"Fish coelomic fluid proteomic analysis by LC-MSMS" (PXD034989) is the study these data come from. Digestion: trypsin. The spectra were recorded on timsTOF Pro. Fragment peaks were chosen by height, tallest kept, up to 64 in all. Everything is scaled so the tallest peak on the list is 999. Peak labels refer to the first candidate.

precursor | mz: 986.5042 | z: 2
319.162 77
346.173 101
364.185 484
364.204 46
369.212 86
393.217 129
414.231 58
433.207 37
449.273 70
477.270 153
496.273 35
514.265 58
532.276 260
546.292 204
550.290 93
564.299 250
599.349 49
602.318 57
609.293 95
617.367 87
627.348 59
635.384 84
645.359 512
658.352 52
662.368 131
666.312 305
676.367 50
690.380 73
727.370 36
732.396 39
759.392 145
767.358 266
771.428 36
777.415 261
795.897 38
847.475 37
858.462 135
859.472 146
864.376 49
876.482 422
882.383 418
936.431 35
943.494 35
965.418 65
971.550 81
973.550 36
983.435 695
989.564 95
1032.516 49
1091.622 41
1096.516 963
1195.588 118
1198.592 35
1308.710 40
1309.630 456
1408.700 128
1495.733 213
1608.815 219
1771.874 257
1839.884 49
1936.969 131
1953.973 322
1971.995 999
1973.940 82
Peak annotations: 346.17 is b3-18, 364.19 is b3, 393.22 is y3, 414.23 is internal ISVN, 449.27 is a4, 477.27 is b4, 546.29 is b5-18, 564.30 is b5, 602.32 is y6-64, 609.29 is y5, 645.36 is b6-18, 666.31 is y6, 767.36 is y7, 777.42 is b7, 795.90 is y15-18^2+, 858.46 is b8-18, 859.47 is b8-18 isotope, 864.38 is y8-18, 876.48 is b8, 882.38 is y8, 965.42 is y9-18, 971.55 is b9-18, 983.44 is y9, 989.56 is b9, 1032.52 is y10-64, 1096.52 is y10, 1195.59 is y11, 1309.63 is y12, 1408.70 is y13, 1495.73 is y14, 1608.82 is y15, 1771.87 is y16, 1972.00 is precursor
Putative peptide: SLYISVNVLTDTGSEM[Oxidation]VK
Match probability: 99%
Precursor mass error: +3.4 ppm | Explained intensity: 78% | Backbone bonds with an ion: 13 of 17 | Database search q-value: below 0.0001